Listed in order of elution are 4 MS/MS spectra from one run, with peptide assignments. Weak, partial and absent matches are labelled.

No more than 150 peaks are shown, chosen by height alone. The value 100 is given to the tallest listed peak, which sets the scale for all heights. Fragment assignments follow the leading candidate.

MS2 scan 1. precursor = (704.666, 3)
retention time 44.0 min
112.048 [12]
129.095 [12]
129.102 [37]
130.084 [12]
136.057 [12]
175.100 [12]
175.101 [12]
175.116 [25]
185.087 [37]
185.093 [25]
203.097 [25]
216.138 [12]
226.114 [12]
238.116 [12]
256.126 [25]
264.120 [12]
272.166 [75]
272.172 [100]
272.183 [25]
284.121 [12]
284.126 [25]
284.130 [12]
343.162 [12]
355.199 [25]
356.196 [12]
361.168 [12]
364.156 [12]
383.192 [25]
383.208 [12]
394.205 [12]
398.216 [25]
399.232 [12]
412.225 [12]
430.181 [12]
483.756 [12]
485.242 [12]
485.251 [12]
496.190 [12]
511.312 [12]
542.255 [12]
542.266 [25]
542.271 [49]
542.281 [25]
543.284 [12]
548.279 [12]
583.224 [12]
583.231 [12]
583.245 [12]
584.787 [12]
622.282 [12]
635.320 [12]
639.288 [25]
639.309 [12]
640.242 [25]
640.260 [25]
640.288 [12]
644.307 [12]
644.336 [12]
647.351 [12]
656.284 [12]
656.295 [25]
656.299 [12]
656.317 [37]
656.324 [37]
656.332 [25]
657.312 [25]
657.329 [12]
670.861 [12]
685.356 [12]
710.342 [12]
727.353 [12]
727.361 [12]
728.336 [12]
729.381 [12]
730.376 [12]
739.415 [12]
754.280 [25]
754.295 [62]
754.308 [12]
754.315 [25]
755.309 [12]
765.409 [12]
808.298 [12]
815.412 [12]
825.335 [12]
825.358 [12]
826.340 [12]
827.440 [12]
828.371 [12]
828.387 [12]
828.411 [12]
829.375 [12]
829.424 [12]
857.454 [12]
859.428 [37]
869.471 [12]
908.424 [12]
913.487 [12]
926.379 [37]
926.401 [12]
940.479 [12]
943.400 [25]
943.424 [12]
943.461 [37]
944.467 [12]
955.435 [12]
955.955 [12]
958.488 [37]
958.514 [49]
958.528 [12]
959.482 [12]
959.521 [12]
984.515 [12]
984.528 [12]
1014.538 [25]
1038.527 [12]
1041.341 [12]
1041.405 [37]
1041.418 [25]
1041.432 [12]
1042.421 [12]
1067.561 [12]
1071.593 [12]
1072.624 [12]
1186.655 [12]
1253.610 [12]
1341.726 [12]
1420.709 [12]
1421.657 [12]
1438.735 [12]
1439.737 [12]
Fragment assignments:
- y1, 175.116
- b2-18, 185.093
- b3-18, 256.126
- y2, 272.172
- internal PGE, 284.126
- b4-18, 343.162
- b4, 361.168
- internal PGEV, 383.192
- y4-98, 398.216
- y5-98, 485.251
- y4, 496.190
- y6-98, 542.266
- y5, 583.224
- b12-18^2, 584.787
- b13-18^2, 635.320
- y6, 640.242
- b13^2, 644.336
- y7-98, 656.317
- b7-17, 656.324
- b7-17 isotope, 657.329
- y8-98, 727.353
- b8, 730.376
- y7, 754.295
- y8-17, 808.298
- y8, 825.335
- y8 isotope, 826.340
- y9-98, 828.387
- b9, 859.428
- y9, 926.379
- b10-18, 940.479
- y10-98, 943.424
- y19^2, 955.435
- b10, 958.488
- y10, 1041.405
- b11, 1071.593
Sequence: TTASSKPGEVIDTANGSGS[+79.9663]PR (0.99)
Molecular formula: C82H139N26O37P; Cleavages seen: 14 of 20; From protein: Diacylglycerol kinase (CHLRE_07g325550v5, A0A2K3DJB5); Neutral mass: 2110.976 Da

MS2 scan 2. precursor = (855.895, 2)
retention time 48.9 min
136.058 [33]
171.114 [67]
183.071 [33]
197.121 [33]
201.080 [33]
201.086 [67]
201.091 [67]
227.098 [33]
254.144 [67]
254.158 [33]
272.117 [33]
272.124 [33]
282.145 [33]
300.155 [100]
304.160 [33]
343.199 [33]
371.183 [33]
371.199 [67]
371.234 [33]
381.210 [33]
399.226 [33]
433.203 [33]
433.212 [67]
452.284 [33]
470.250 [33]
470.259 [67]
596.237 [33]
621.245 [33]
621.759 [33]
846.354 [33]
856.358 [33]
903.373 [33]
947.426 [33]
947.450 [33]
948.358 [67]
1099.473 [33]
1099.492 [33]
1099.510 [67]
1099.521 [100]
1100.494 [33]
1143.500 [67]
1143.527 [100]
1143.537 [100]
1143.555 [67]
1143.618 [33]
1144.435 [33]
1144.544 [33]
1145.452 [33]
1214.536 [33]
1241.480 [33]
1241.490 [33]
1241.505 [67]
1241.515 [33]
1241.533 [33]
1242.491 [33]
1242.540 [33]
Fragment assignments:
- b2, 201.086
- b3-18, 282.145
- b3, 300.155
- y2, 304.160
- b4-18, 381.210
- b4, 399.226
- y3, 433.203
- b5, 470.259
- y10^2, 621.245
- y7-98, 846.354
- y10-98, 1143.527
- y9, 1144.435
- y10, 1241.505
Sequence: EAVVAPVTS[+79.9663]TQDEER (0.70); EAVVAPVTST[+79.9663]QDEER (0.25)
From protein: Fcf2 pre-rRNA processing C-terminal domain-containing protein (CHLRE_03g194150v5, A8IWK7); Neutral mass: 1709.775 Da

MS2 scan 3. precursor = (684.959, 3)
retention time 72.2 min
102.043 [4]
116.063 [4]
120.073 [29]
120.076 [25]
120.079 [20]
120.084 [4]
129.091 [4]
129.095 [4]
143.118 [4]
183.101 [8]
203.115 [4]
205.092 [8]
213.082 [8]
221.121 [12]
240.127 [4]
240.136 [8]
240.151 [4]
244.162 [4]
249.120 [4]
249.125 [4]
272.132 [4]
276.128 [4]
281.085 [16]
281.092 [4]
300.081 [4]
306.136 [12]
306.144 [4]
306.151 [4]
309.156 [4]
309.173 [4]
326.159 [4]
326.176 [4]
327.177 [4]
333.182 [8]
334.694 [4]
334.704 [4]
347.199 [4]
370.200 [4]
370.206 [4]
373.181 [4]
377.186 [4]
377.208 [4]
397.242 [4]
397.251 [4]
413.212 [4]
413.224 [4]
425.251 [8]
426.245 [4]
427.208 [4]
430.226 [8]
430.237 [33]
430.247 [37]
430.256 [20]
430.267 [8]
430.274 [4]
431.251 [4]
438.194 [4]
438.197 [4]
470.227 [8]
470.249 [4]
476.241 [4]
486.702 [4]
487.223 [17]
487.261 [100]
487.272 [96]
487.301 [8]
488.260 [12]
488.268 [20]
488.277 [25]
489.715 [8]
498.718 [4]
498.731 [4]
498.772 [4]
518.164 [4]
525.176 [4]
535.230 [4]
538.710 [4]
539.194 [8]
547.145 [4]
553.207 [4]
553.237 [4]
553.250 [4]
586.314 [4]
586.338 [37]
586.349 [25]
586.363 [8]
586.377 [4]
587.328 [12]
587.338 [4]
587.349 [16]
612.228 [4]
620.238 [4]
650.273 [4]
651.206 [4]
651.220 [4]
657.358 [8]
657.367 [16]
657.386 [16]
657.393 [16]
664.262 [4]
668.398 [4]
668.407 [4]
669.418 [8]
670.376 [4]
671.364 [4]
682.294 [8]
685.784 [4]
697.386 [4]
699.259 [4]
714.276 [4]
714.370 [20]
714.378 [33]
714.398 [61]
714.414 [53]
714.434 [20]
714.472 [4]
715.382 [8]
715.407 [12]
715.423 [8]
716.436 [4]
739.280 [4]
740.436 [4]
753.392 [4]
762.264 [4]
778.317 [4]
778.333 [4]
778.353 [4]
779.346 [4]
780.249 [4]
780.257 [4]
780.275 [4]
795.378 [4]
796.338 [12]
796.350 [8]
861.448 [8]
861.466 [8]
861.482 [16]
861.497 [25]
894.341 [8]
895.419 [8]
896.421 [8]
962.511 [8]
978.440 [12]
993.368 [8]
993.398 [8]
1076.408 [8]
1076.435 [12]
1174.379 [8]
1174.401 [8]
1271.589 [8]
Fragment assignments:
- imm(F), 120.079
- b3-98, 240.136
- b2, 281.092
- y3, 333.182
- internal TFGA, 377.186
- y4-17, 413.212
- y4, 430.237
- y5-17, 470.227
- y5, 487.261
- y5 isotope, 488.260
- y6, 586.338
- b6-98, 651.206
- y7, 657.367
- y8, 714.398
- b7-98, 780.249
- y9, 861.466
- y10, 962.511
- b10-98, 993.368
- b11-18, 1174.379
Sequence: S[+79.9663]LGS[+79.9663]EDEGGVTFGAVGPTGR (0.98)
Molecular formula: C79H127N23O37P2; Cleavages seen: 9 of 19; From protein: Uncharacterized protein (CHLRE_02g086600v5, A8I8N5); Neutral mass: 2051.855 Da

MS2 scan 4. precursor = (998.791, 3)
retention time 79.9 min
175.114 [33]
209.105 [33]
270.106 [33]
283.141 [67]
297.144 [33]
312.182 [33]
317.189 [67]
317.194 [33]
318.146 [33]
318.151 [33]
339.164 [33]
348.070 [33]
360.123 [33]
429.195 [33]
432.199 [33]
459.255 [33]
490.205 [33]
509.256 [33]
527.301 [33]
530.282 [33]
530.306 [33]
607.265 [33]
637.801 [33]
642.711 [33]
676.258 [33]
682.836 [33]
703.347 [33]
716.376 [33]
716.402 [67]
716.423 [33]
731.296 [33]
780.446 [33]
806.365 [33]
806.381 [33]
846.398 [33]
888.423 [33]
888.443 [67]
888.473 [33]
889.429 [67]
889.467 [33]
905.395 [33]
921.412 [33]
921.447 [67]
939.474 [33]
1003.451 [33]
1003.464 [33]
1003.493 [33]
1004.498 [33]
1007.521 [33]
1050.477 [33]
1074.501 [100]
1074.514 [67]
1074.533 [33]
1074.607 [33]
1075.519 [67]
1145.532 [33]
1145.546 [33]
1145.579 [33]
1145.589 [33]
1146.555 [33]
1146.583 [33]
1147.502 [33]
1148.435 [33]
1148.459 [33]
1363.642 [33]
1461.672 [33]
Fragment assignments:
- b2, 209.105
- y3, 317.194
- internal AVM[+15.9949], 318.151
- b6, 509.256
- y6, 530.306
- b7, 676.258
- y8, 716.376
- b14^2, 731.296
- b9-98, 806.381
- y10, 888.423
- b10-98, 921.412
- y11, 1003.451
- b11-98, 1050.477
- y12, 1074.501
- y13, 1145.532
- b11, 1148.435
- b14-98, 1363.642
Sequence: HAGTAAS[+79.9663]DLDELEAVM[+15.9949]AAAADGDGEAAAAAR (0.70); HAGT[+79.9663]AASDLDELEAVM[+15.9949]AAAADGDGEAAAAAR (0.15)
From protein: PROP1-like PPR domain-containing protein (CHLRE_06g298300v5, A0A2K3DQS0); Neutral mass: 2993.351 Da

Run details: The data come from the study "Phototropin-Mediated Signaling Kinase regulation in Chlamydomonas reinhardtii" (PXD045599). Source species: Chlamydomonas reinhardtii. The proteins underwent trypsin digestion. Analysis was carried out on TripleTOF 5600.